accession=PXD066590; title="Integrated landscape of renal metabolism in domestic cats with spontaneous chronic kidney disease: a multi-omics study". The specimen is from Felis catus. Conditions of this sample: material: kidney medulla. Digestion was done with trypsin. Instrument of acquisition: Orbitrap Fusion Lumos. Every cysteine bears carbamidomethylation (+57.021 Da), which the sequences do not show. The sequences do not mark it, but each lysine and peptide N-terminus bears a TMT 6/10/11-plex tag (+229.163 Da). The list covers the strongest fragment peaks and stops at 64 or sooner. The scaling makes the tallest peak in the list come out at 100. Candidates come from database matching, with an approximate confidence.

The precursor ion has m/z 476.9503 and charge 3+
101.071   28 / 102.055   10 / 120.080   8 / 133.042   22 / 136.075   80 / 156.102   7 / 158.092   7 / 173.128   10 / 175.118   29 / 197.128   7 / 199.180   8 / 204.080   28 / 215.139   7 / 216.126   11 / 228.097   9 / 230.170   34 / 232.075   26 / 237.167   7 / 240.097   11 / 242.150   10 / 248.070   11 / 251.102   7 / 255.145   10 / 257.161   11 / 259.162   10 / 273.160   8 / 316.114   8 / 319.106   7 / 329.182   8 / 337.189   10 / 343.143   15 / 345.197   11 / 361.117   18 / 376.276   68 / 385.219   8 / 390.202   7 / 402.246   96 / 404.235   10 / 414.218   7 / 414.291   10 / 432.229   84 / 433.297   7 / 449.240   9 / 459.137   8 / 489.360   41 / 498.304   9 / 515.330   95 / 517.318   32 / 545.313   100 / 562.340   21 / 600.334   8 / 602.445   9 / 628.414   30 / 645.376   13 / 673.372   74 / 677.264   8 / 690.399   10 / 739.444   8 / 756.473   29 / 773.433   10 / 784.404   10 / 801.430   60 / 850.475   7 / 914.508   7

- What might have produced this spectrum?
  DSLQQLLGAVR, 99%

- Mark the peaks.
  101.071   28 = imm Q / 102.055   10 = ? / 120.080   8 = ? / 133.042   22 = ? / 136.075   80 = ? / 156.102   7 = ? / 158.092   7 = y1-NH3+ / 173.128   10 = ? / 175.118   29 = y1+ / 197.128   7 = ? / 199.180   8 = ? / 204.080   28 = ? / 215.139   7 = ? / 216.126   11 = ? / 228.097   9 = ? / 230.170   34 = intact tag / 232.075   26 = ? / 237.167   7 = ? / 240.097   11 = ? / 242.150   10 = internal LQ / 248.070   11 = ? / 251.102   7 = ? / 255.145   10 = ? / 257.161   11 = y2-NH3+ / 259.162   10 = ? / 273.160   8 = ? / 316.114   8 = ? / 319.106   7 = ? / 329.182   8 = internal SLQ / 337.189   10 = ? / 343.143   15 = ? / 345.197   11 = b1+ / 361.117   18 = ? / 376.276   68 = ? / 385.219   8 = y4-NH3+ / 390.202   7 = ? / 402.246   96 = y4+ / 404.235   10 = a2+ / 414.218   7 = b2-H2O+ / 414.291   10 = ? / 432.229   84 = b2+ / 433.297   7 = ? / 449.240   9 = ? / 459.137   8 = ? / 489.360   41 = ? / 498.304   9 = y5-NH3+ / 515.330   95 = y5+ / 517.318   32 = a3+ / 545.313   100 = b3+ / 562.340   21 = ? / 600.334   8 = ? / 602.445   9 = ? / 628.414   30 = y6+ / 645.376   13 = a4+ / 673.372   74 = b4+ / 677.264   8 = ? / 690.399   10 = ? / 739.444   8 = y7-NH3+ / 756.473   29 = y7+ / 773.433   10 = a5+ / 784.404   10 = b5-NH3+ / 801.430   60 = b5+ / 850.475   7 = ? / 914.508   7 = b6+